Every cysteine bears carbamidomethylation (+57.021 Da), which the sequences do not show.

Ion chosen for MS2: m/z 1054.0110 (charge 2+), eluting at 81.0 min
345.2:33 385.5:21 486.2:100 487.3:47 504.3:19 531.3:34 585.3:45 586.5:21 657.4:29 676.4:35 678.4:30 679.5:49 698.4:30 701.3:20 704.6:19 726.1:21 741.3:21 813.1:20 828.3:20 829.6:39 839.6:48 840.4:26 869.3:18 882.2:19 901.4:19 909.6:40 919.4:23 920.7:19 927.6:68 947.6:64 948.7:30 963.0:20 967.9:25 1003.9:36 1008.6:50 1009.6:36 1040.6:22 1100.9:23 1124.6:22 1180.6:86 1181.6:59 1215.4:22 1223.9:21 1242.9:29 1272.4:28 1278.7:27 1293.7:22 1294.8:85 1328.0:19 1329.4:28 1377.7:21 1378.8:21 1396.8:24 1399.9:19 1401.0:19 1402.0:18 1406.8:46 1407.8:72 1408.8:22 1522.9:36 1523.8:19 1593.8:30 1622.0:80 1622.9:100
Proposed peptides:
1. VDGWGWLLGDDGSAFWLGR | high, 90%
Modifications: none | Formula: C99H135N25O27 | Share of listed intensity explained: 24% | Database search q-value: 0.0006 | Stretches of unproven order: V1-W6, G9-D10, D11-A14, L17-R19
Annotated peaks: {"345.2": "y_3", "531.3": "y_4", "678.4": "y_5", "701.3": "b_6", "909.6": "b_8-H2O", "927.6": "b_8", "1008.6": "y_9", "1009.6": "y_9 isotope", "1180.6": "y_11", "1181.6": "y_11 isotope", "1293.7": "y_12", "1406.8": "y_13"}

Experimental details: This sample is of Cutibacterium granulosum DSM 20700 origin. The proteins were cleaved with trypsin. Setup: Orbitrap Fusion Lumos, CID. Fragments were measured at unit resolution, so match them within 0.5 m/z.